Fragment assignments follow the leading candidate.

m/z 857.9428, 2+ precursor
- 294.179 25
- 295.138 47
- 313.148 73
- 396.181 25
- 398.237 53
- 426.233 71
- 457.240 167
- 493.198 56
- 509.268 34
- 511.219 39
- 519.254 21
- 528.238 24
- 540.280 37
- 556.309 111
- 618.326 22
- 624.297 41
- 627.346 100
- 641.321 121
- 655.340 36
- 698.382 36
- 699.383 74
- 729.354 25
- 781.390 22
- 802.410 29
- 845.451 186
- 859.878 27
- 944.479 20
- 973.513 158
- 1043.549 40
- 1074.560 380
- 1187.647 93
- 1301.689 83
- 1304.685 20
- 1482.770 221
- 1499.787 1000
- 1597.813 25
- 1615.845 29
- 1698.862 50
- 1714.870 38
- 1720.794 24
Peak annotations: 294.179 -> y2 | 295.138 -> b3-H2O | 313.148 -> b3 | 396.181 -> b4-H2O | 426.233 -> PTNI internal | 457.240 -> y3 | 511.219 -> b5-NH3 | 528.238 -> b5 | 556.309 -> y4 | 624.297 -> b6-NH3 | 627.346 -> y5 | 641.321 -> b6 | 655.340 -> PTNITQ internal | 698.382 -> y6 | 845.451 -> y7 | 973.513 -> y8 | 1074.560 -> y9 | 1187.647 -> y10 | 1301.689 -> y11 | 1482.770 -> y13-NH3 | 1499.787 -> y13 | 1714.870 -> prec
What it could be:
1. TNPTNITQFAAVYFK, 0.99
Modified residues: none; Molecular formula: C80H119N19O23; Error: -0.9 ppm; Explained intensity: 84%; Source protein: Calcium-binding tyrosine phosphorylation-regulated protein (Cabyr, Q9D424); Residues: 28-42; Residues the ladder does not order: T1-N2, F14-K15

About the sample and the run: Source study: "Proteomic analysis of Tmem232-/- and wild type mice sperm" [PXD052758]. Taxon: Mus musculus. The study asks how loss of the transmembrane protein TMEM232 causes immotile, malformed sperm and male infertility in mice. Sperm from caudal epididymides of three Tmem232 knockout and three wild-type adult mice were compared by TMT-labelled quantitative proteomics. Experimental condition: material: sperm from caudal epididymis; time: 8 weeks old; multiplexed genotypes: Tmem232 knockout and wild type. Digestion: trypsin. Acquisition was done on timsTOF Pro. Fragment peaks have been charge-reduced to 1+ wherever their charge could be determined.